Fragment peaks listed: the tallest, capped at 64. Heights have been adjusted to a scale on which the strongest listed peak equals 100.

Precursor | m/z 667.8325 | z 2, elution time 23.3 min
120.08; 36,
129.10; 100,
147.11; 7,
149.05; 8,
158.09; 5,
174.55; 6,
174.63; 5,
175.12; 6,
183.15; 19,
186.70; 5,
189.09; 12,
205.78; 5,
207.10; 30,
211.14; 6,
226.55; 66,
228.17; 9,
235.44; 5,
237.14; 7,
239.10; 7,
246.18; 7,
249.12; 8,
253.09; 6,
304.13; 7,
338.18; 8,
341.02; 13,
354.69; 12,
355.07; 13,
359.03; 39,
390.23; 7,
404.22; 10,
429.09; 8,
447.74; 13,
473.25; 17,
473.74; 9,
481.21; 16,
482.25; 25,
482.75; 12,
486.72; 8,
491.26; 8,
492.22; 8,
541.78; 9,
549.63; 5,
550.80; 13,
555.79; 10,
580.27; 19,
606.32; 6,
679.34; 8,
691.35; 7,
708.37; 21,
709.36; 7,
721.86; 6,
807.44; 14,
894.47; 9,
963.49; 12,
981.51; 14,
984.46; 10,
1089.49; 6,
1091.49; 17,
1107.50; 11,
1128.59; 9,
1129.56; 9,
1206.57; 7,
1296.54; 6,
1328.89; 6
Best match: KVVEDHVSSFTS
Certainty: 99%
PTMs: none; Elemental formula: C58H91N15O21; Error: -0.7 ppm; Matched intensity: 38%; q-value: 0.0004; Protein match: ATP synthase subunit alpha (DAEQUDRAFT_696683, A0A165MIZ7); Neutral mass: 1333.650 Da
Marked peaks: {"imm(F)": 120.08, "y2-H2O": 189.09, "y2": 207.10, "b2-NH3": 211.14, "b2": 228.17, "b6++": 354.69, "b7++": 404.22, "b8++": 447.74, "internal-VEDH": 481.21, "b9-H2O++": 482.25, "b9-NH3++": 482.75, "b9++": 491.26, "b10-H2O++": 555.79, "b11-H2O++": 606.32, "b6-NH3": 691.35, "b6": 708.37, "b7": 807.44, "b8": 894.47, "b9-H2O": 963.49, "b9": 981.51, "y10-H2O": 1089.49, "y10": 1107.50, "b10": 1128.59, "y11": 1206.57}

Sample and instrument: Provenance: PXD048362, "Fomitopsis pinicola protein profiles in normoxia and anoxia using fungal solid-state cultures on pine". Material from Fomitopsis pinicola was analysed. Proteolytic enzyme: trypsin. The instrument was Orbitrap Exploris 480.